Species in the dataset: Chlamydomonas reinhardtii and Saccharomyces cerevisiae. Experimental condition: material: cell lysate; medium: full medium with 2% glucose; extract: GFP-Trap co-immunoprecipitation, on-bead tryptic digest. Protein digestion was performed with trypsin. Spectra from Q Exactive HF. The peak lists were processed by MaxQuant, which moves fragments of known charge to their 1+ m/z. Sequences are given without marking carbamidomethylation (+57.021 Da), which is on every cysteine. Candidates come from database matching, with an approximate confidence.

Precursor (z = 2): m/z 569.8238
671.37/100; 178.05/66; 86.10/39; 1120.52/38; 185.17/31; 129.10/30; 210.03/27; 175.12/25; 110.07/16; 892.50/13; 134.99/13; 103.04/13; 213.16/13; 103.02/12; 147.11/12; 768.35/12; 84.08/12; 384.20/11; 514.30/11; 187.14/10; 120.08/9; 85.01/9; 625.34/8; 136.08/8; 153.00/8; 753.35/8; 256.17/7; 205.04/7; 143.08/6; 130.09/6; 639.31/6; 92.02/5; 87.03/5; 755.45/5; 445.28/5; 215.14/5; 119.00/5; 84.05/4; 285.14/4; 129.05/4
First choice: VFHLQPVGNK (fairly confident)
Modified residues: none
Chemical formula: C53H83N15O13
Monoisotopic mass: 1137.6295 Da
Matched intensity: 27%
Observed mass: 1137.633 Da
Residues the ladder does not order: V1-F2, L4-Q5, P6-N9
Fragment matches: 84.05 (imm(Q-NH3)); 84.08 (imm(K-NH3)); 86.10 (imm(L/I)); 110.07 (imm(H)); 120.08 (imm(F)); 129.10 (y1-H2O); 130.09 (y1-NH3); 147.11 (y1); 384.20 (b3); 514.30 (y5); 755.45 (y7); 892.50 (y8)